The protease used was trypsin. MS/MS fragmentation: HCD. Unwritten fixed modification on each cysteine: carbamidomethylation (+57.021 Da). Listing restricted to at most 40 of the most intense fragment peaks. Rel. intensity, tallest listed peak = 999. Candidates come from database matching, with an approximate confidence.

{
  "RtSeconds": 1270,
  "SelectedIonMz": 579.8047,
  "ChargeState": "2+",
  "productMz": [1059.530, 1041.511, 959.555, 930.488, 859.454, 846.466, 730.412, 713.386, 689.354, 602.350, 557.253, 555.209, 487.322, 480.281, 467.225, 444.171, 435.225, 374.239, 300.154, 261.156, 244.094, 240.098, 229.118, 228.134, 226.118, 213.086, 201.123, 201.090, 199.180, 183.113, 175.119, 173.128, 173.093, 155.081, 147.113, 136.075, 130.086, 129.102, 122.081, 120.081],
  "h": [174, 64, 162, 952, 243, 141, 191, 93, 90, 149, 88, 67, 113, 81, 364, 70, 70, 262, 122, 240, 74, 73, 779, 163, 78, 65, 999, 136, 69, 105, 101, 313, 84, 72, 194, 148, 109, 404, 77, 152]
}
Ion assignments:
147.11	y1 +K
261.16	y2 +N
374.24	y3 +L
487.32	y4 +I
602.35	y5 +D
730.41	y6 +Q
859.45	y7 +E
930.49	y8 +A
1059.53	y9 +E
229.12	b2 +VE
300.15	b3 +A
557.25	b5 +EQ
129.10	y1-H2O
130.09	y1-NH3
713.39	y6-NH3
1041.51	y9-H2O
201.12	a2
228.13	int LN
244.09	int QD
444.17	int AEQD
Call: VEAEQDILNK [99%]
Mods: none | Molecular formula: C49H83N13O19 | Precursor error: +1.8 ppm | Explained intensity: 69% | Cleavages seen: 9 of 9 | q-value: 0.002 | Protein: Uncharacterized protein (AWC38_SpisGene1471, A0A2B4SYK6) | Residues: 2632-2641 | Species: Stylophora pistillata | Termini: one end was not made by the enzyme